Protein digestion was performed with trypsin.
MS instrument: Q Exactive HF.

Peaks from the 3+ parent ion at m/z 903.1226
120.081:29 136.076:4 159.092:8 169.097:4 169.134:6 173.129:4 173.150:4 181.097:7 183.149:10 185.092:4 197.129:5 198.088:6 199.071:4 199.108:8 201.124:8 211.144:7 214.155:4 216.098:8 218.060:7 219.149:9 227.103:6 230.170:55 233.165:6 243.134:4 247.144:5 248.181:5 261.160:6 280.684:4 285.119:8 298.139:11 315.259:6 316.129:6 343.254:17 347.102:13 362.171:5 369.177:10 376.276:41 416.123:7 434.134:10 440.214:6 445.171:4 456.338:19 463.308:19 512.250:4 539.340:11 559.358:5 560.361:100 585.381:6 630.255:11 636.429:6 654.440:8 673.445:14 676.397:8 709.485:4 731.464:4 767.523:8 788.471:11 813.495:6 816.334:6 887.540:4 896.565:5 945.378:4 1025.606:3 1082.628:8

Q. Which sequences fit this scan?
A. C[+57.0215]GESPVWEEASQSLLFVDIPSK[+229.1629] - confident, 99%

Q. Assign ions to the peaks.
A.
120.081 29 immonium F
136.076 4 unassigned
159.092 8 immonium W
169.097 4 unassigned
169.134 6 internal PV-28
173.129 4 internal SL-28
173.150 4 unassigned
181.097 7 unassigned
183.149 10 internal IP-28
185.092 4 internal SP
197.129 5 internal PV
198.088 6 internal SQ-18
199.071 4 unassigned
199.108 8 unassigned
201.124 8 internal SL
211.144 7 internal IP
214.155 4 unassigned
216.098 8 internal SQ
218.060 7 b(2)
219.149 9 internal FV-28
227.103 6 unassigned
230.170 55 cleaved tag
233.165 6 internal LF-28
243.134 4 unassigned
247.144 5 internal FV
248.181 5 unassigned
261.160 6 internal LF
280.684 4 y(3)(2+)
285.119 8 unassigned
298.139 11 unassigned
315.259 6 unassigned
316.129 6 internal WE
343.254 17 unassigned
347.102 13 b(3)
362.171 5 internal FVD
369.177 10 unassigned
376.276 41 y(1)
416.123 7 b(4)-18
434.134 10 b(4)
440.214 6 unassigned
445.171 4 internal WEE
456.338 19 unassigned
463.308 19 y(2)
512.250 4 internal PVWE
539.340 11 unassigned
559.358 5 unassigned
560.361 100 y(3)
585.381 6 unassigned
630.255 11 b(6)
636.429 6 unassigned
654.440 8 unassigned
673.445 14 y(4)
676.397 8 unassigned
709.485 4 unassigned
731.464 4 unassigned
767.523 8 unassigned
788.471 11 y(5)
813.495 6 unassigned
816.334 6 b(7)
887.540 4 y(6)
896.565 5 unassigned
945.378 4 b(8)
1025.606 3 unassigned
1082.628 8 unassigned